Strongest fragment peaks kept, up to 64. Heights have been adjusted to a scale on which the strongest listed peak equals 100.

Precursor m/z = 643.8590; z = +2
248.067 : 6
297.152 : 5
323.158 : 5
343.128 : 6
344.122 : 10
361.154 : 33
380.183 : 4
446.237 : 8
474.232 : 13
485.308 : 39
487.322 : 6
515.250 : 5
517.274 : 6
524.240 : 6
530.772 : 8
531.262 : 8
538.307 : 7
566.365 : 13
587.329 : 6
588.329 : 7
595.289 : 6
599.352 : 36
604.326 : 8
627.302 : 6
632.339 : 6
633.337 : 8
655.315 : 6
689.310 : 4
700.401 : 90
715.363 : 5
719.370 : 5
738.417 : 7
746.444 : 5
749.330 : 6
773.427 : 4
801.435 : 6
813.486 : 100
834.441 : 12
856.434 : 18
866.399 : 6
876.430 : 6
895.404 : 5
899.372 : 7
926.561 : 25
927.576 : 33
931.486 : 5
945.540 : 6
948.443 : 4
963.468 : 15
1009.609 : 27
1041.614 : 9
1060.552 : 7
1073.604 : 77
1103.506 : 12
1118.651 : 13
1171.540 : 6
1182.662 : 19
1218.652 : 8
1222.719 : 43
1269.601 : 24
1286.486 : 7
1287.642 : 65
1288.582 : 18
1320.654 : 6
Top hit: NVM[Oxidation]ILTNPVAAK
Confidence: very strong, 99%
PTMs: oxidation on M3; Calculated monoisotopic mass: 1285.7064 Da; Precursor mass error: -2.3 ppm; Bond coverage: 6 of 11; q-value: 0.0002; Protein: Testin (TES, Q9UGI8); Position in protein: 90-101; Order taken from the database: N1-V2, P8-K12
Assigned peaks:
248.067 : 6 = ?
297.152 : 5 = ?
323.158 : 5 = ?
343.128 : 6 = ?
344.122 : 10 = b3-NH3
361.154 : 33 = b3
380.183 : 4 = ?
446.237 : 8 = ?
474.232 : 13 = b4
485.308 : 39 = y5
487.322 : 6 = ?
515.250 : 5 = ?
517.274 : 6 = ?
524.240 : 6 = ?
530.772 : 8 = ?
531.262 : 8 = ?
538.307 : 7 = ?
566.365 : 13 = ?
587.329 : 6 = b5
588.329 : 7 = ?
595.289 : 6 = ?
599.352 : 36 = y6
604.326 : 8 = ?
627.302 : 6 = ?
632.339 : 6 = ?
633.337 : 8 = ?
655.315 : 6 = ?
689.310 : 4 = ?
700.401 : 90 = y7
715.363 : 5 = ?
719.370 : 5 = ?
738.417 : 7 = b7-CH4SO
746.444 : 5 = ?
749.330 : 6 = ?
773.427 : 4 = ?
801.435 : 6 = ?
813.486 : 100 = y8
834.441 : 12 = ?
856.434 : 18 = ?
866.399 : 6 = ?
876.430 : 6 = ?
895.404 : 5 = ?
899.372 : 7 = ?
926.561 : 25 = y9
927.576 : 33 = ?
931.486 : 5 = ?
945.540 : 6 = ?
948.443 : 4 = ?
963.468 : 15 = ?
1009.609 : 27 = y10-CH4SO
1041.614 : 9 = ?
1060.552 : 7 = ?
1073.604 : 77 = y10
1103.506 : 12 = ?
1118.651 : 13 = ?
1171.540 : 6 = ?
1182.662 : 19 = ?
1218.652 : 8 = ?
1222.719 : 43 = ?
1269.601 : 24 = ?
1286.486 : 7 = ?
1287.642 : 65 = ?
1288.582 : 18 = ?
1320.654 : 6 = ?

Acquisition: In terms of species, the sample is from Homo sapiens. Proteolytic enzyme: trypsin. Mass spectrometer: timsTOF Pro. Fragment peaks have been charge-reduced to 1+ wherever their charge could be determined.